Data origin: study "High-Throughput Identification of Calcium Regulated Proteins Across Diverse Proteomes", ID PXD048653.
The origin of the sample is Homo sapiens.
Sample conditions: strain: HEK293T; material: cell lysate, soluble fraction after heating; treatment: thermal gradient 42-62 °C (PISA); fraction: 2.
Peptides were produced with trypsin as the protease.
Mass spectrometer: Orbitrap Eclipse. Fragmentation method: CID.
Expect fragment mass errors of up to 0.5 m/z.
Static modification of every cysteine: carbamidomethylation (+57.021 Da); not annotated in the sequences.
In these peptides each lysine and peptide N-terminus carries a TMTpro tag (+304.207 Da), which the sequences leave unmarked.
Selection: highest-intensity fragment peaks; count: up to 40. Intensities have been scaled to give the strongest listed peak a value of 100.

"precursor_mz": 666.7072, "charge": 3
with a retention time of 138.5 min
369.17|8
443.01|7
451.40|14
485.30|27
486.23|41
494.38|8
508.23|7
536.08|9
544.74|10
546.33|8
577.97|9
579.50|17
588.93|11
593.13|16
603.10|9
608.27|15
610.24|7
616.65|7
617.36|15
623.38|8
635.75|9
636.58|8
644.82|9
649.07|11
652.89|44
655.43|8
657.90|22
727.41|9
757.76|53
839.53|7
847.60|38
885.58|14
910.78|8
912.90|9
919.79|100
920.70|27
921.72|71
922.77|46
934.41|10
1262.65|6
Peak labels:
- 485.30: y3
- 369.17: b1^2+
- 443.01: b2^2+
- 536.08: b3^2+
- 579.50: b4^2+
- 635.75: b5^2+
- 757.76: b7^2+
- 912.90: b9^2+
Top candidate: KFWSLQDYFR (highly likely, 90%)
Mods: only the fixed ones; Formula: C84[13C]14H142N18[15N]4O22; Error: -1.1 ppm; Explained intensity: 18%; Protein: THO complex subunit 1 (THOC1, Q96FV9); Residues: 237-246; Organism: Homo sapiens; Observed mass: 1997.100 Da